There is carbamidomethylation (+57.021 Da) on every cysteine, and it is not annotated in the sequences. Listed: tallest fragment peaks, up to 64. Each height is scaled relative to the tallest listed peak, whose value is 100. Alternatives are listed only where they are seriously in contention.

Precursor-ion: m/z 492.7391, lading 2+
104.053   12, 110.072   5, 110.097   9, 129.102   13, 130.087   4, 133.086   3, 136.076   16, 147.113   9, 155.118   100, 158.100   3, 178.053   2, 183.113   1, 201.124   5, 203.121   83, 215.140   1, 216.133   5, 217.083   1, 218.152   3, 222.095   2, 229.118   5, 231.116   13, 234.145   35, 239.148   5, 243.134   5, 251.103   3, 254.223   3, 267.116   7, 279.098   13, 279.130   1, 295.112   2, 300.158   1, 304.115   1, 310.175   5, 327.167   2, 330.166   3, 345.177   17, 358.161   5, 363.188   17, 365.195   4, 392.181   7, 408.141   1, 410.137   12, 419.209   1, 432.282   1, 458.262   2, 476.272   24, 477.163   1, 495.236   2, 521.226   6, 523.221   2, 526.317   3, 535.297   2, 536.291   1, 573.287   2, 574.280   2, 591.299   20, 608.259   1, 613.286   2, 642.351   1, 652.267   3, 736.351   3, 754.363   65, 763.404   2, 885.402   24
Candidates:
- VMYDIESK: leaning, 75%
- VMYDLESK: doubtful, 25%
I/L variants: identical fragment masses.
Precursor neutral mass: 983.464 Da
Annotation, taking the likeliest candidate:
203.121 a2
754.363 y6
234.145 y2
885.402 y7
476.272 y4
591.299 y5
345.177 y3-18
363.188 y3
136.076 immonium Y
231.116 b2
129.102 y1-18
279.098 int YD
104.053 immonium M
410.137 int MYD
147.113 y1
392.181 int YDI
267.116 int MY-28
521.226 int YDIE
201.124 int DI-28
216.133 y2-18
229.118 int DI
358.161 int DIE
243.134 int IE
130.087 y1-17
251.103 int YD-28
330.166 int IES
736.351 y6-18
295.112 int MY
523.221 int MYDI
458.262 y4-18
573.287 y5-18
215.140 int IE-28
217.083 int ES

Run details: Proteins were proteolysed with trypsin. The measurements used Q Exactive as the mass spectrometer and HCD for fragmentation.